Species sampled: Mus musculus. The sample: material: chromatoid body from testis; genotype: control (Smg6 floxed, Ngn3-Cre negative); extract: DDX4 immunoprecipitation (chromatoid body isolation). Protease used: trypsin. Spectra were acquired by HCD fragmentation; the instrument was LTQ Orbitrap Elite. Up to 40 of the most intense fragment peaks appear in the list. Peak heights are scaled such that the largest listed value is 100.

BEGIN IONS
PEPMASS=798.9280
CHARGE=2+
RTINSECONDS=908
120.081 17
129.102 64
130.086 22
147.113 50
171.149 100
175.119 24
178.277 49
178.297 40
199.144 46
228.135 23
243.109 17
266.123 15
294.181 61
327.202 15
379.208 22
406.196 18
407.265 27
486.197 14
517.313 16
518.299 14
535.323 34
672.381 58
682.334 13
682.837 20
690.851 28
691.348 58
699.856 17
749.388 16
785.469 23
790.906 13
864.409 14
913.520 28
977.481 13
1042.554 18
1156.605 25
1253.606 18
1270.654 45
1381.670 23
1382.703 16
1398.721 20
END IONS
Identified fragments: y1 = 147.11 | y2 = 294.18 | y3 = 407.27 | y4 = 535.32 | y5 = 672.38 | y6 = 785.47 | y7 = 913.52 | y9 = 1156.61 | y10 = 1270.65 | y11 = 1398.72 | y11^2 = 699.86 | y12^2 = 749.39 | b2 = 199.14 | b3 = 327.20 | y1-18 = 129.10 | y1-17 = 130.09 | y4-18 = 517.31 | y4-17 = 518.30 | y11-17 = 1381.67 | y11-18^2 = 690.85 | y11-17^2 = 691.35 | a2 = 171.15 | VQ internal = 228.14 | QN internal = 243.11 | HQ internal = 266.12 | QLH internal = 379.21 | QNNE internal = 486.20 | imm. F = 120.08
Putative peptide: VVQNNEQLHQLFK
Assignment confidence: 99%
Not ruled out: n/a
Modified residues: none
Calculated mass: 1595.8420 Da
Bond coverage: 11 of 12
Measured neutral mass: 1595.841 Da
Stretches of unproven order: N5-E6